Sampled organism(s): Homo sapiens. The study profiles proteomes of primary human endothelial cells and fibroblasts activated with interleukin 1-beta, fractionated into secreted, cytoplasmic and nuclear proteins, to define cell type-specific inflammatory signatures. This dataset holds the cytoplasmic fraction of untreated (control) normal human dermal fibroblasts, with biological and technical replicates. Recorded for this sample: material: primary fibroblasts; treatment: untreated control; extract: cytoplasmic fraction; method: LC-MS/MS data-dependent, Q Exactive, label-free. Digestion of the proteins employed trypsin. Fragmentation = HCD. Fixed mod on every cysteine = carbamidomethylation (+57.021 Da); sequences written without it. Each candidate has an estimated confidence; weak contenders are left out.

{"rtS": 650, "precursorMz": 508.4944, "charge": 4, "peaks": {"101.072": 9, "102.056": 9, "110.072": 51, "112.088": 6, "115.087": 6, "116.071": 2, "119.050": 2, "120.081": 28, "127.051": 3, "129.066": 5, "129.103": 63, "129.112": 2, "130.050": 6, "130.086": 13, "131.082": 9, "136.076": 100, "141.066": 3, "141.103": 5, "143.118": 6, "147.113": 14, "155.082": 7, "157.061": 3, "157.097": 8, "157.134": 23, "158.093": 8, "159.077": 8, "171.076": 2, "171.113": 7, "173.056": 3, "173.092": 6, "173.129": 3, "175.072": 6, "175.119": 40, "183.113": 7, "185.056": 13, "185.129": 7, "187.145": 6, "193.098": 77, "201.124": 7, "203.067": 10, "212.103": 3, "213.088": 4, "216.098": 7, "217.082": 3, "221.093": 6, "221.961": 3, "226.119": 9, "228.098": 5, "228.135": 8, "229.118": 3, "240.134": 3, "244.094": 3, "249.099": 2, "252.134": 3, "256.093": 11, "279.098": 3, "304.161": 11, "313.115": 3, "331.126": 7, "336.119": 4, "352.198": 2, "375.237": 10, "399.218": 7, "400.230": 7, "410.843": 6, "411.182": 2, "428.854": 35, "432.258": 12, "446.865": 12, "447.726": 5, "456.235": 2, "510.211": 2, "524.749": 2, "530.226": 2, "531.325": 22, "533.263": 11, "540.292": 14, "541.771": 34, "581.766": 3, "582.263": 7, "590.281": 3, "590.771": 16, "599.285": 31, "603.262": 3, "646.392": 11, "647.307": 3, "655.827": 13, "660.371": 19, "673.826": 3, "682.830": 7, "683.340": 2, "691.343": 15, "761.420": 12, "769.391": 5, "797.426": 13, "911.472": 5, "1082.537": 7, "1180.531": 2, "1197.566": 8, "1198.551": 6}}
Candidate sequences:
1. GYDSAGVAIDGNNHEVKER (secure, 99%)
Modified residues: none; Formula: C84H131N27O32; Bonds covered: 14 of 18; Taxon: Homo sapiens; Precursor neutral mass: 2029.948 Da
Peak identities:
  136.076 imm(Y)
  193.098 a2
  129.103 internal-GV-CO
  110.072 imm(H)
  175.119 y1
  541.771 y9 2+
  599.285 y10 2+
  157.134 internal-AI-CO
  531.325 y4
  660.371 y5
  590.771 y10-NH3 2+
  691.343 y12 2+
  185.056 internal-DS-H2O
  797.426 y6
  655.827 y11 2+
  432.258 y3
  304.161 y2
  533.263 y9-NH3 2+
  203.067 internal-DS
  102.056 imm(E)
  101.072 internal-AG-CO
  131.082 internal-SA-CO
  1197.566 y10
  157.097 internal-GV
  159.077 internal-SA
  158.093 y1-NH3
  228.135 internal-AGV
  331.126 internal-DSAG
  185.129 internal-AI
  216.098 internal-SAG
  201.124 internal-ID-CO
  399.218 y6 2+
  1082.537 y9
  682.830 y12-NH3 2+
  171.113 internal-VA
  143.118 internal-VA-CO
  221.093 b2
  112.088 imm(R-NH3)
  175.072 internal-DS-CO
  447.726 y7-NH3 2+
  911.472 y7
  129.066 internal-AG
  769.391 y14 2+
  336.119 b3
  229.118 internal-ID
  590.281 y10-H2O 2+
  647.307 y11-NH3 2+
  141.066 internal-SA-H2O
  173.056 internal-DG
  279.098 internal-YD
  129.112 imm(R)
  456.235 y7 2+
  1180.531 y10-NH3